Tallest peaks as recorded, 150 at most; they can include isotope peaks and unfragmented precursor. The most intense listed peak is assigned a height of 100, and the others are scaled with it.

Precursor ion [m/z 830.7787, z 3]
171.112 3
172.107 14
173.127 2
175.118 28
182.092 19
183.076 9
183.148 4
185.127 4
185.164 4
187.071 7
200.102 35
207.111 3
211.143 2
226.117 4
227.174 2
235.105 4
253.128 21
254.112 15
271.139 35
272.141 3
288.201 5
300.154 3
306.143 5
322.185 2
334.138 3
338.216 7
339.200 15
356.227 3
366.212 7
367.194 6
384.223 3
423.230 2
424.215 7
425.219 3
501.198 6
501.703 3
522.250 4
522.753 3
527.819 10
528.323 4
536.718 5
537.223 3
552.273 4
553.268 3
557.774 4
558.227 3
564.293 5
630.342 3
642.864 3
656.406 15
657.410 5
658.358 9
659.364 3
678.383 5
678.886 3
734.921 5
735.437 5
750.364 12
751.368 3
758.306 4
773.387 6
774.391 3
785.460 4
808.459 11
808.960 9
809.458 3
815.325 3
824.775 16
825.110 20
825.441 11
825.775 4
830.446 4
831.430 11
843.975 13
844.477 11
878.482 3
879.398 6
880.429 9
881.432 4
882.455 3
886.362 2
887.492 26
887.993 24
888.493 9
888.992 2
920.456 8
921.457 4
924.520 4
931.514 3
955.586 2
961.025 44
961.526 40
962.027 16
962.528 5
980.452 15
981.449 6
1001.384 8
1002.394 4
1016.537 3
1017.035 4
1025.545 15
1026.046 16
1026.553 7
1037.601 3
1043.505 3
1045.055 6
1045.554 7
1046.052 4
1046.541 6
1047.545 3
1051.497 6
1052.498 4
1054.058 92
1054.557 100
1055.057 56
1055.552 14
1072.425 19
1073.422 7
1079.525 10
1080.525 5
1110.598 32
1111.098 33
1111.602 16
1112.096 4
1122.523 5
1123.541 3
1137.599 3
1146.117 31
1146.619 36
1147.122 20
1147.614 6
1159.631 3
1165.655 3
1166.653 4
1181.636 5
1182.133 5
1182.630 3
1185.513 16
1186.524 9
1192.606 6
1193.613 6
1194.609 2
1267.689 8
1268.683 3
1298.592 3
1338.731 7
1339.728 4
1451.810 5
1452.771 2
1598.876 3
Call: QAAIGEFSAFLATEIREPLASIR, 99%
PTMs: none | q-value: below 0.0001 | Protein match: histidine kinase (NITMOv2_0569, A0A0K2G7U8) | Measured neutral mass: 2489.314 Da | Order not shown by the fragments: T13-E14, I15-E17, P18-S21
Matched peaks:
171.112,internal IG
172.107,a2
175.118,y1
182.092,b2-H2O
183.076,b2-NH3
183.148,internal PL-CO
185.127,internal AI
200.102,b2
207.111,internal FS-CO
211.143,internal PL
235.105,internal FS
253.128,b3-H2O
254.112,b3-NH3
271.139,b3
272.141,b3 isotope
288.201,y2
300.154,internal IGE
306.143,internal FSA
334.138,internal GEF
356.227,a4
366.212,b4-H2O
367.194,b4-NH3
384.223,b4
423.230,b5-H2O
424.215,b5-NH3
425.219,b5-NH3 isotope
527.819,y9²⁺
528.323,y9²⁺ isotope
552.273,b6-H2O
642.864,y11²⁺
656.406,y6
657.410,y6 isotope
678.383,y12²⁺
678.886,y12²⁺ isotope
734.921,y13²⁺
808.459,y14²⁺
808.960,y14²⁺ isotope
809.458,y14²⁺ 2nd isotope
824.775,precursor-H2O³⁺
825.110,precursor-H2O³⁺ isotope
825.441,precursor-H2O³⁺ 2nd isotope
825.775,precursor-H2O³⁺ 3rd isotope
843.975,y15²⁺
844.477,y15²⁺ isotope
878.482,y16-H2O²⁺
887.492,y16²⁺
887.993,y16²⁺ isotope
888.493,y16²⁺ 2nd isotope
888.992,y16²⁺ 3rd isotope
924.520,y8-NH3
961.025,y17²⁺
961.526,y17²⁺ isotope
962.027,y17²⁺ 2nd isotope
962.528,y17²⁺ 3rd isotope
1016.537,y18-H2O²⁺
1017.035,y18-NH3²⁺
1025.545,y18²⁺
1026.046,y18²⁺ isotope
1026.553,y18²⁺ 2nd isotope
1037.601,y9-NH3
1045.055,y19-H2O²⁺
1045.554,y19-H2O²⁺ isotope
1046.052,y19-H2O²⁺ 2nd isotope
1054.058,y19²⁺
1054.557,y19²⁺ isotope
1055.057,y19²⁺ 2nd isotope
1055.552,y19²⁺ 3rd isotope
1110.598,y20²⁺
1111.098,y20²⁺ isotope
1111.602,y20²⁺ 2nd isotope
1112.096,y20²⁺ 3rd isotope
1137.599,y21-NH3²⁺
1146.117,y21²⁺
1146.619,y21²⁺ isotope
1147.122,y21²⁺ 2nd isotope
1147.614,y21²⁺ 3rd isotope
1165.655,y10-H2O
1166.653,y10-NH3
1181.636,y22²⁺
1182.133,y22²⁺ isotope
1182.630,y22²⁺ 2nd isotope
1267.689,y11-NH3
1268.683,y11-NH3 isotope
1338.731,y12-NH3
1339.728,y12-NH3 isotope
1451.810,y13-NH3
1598.876,y14-NH3
Apparently also in the isolation window: DAYHAAEGADALIIVTEWNQFR, charge 3, m/z 830.74; its peaks: b2 187.071, y2 322.185, b5 558.227, y5 750.364, b7 758.306, b8 815.325, b9 886.362, y7 980.452, b11 1072.425, y8 1079.525, b12 1185.513, y9 1192.606, b13 1298.592

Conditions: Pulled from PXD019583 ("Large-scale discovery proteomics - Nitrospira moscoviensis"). The sample was prepared from Nitrospira moscoviensis. The sample: run type: fraction series; strain: M-1; genome: NZ_CP011801.1; material: cells; medium: NOB mineral salts medium with nitrite; setting: membrane bioreactor, steady state; extract: soluble protein fraction, high pH reversed-phase fractionated; fraction: high pH fraction 6. Cleavage enzyme: trypsin. Acquisition was done on Q Exactive.